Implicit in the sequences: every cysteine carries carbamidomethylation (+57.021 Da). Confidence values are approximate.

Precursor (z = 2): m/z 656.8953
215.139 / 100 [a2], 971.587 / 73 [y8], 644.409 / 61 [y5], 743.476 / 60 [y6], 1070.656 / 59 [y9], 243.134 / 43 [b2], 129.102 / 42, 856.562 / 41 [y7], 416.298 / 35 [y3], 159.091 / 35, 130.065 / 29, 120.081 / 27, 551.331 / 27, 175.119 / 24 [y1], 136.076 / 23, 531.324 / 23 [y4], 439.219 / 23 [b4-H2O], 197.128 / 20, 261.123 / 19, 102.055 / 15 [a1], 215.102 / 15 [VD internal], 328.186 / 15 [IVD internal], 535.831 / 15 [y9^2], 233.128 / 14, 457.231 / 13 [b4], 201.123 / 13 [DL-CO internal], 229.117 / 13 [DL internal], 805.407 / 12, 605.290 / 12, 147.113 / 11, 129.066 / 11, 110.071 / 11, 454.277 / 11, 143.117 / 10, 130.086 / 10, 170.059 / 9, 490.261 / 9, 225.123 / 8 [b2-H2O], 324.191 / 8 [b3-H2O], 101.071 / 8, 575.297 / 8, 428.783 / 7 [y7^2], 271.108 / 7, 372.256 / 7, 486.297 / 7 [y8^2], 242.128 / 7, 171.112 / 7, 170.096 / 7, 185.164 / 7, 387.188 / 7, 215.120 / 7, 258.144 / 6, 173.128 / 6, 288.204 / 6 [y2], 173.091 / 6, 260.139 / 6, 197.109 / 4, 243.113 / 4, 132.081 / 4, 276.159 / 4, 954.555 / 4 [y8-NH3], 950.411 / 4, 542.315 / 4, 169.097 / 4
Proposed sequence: EIVDLVLDKIR
Assignment confidence: almost certain, 99%
Formula: C59H105N15O18 | Monoisotopic mass: 1311.7762 Da | Explained intensity: 59% | Cleavages seen: 9 of 10 | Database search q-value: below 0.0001 | Source protein: TUBA (MEDL_33613, A0A8S3SH29) | Protein's organism: Mytilus edulis

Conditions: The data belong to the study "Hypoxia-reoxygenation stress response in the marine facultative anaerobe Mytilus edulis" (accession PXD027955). Taxon: Mytilus edulis. The study tests how isolated mitochondria of the blue mussel respond to acute hypoxia-reoxygenation stress (10 min anoxia then 15 min reoxygenation) compared with normoxic controls. Enriched mitochondrial phosphoproteins were analysed by label-free LC-MS/MS in five biological replicates per condition. Sample conditions: material: digestive gland mitochondria; extract: phosphoprotein enrichment; treatment: hypoxia-reoxygenation (10 min anoxia, 15 min reoxygenation). The digest was prepared with trypsin. Acquisition was done on Q Exactive.